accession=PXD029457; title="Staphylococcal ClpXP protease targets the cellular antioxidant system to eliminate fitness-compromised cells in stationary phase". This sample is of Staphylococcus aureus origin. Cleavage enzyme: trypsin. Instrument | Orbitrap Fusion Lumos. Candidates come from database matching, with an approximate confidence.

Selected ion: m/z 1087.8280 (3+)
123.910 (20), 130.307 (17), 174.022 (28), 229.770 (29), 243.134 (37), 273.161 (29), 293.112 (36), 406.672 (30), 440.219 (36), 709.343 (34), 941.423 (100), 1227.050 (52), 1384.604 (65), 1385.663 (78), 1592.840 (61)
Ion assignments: {"293.11": "b2", "941.42": "y8", "1384.60": "y12"}
Candidate sequences:
1) YEEEQENLMELLENISNEISEAQDTYK (confidence 0.60)
Observed mass: 3260.462 Da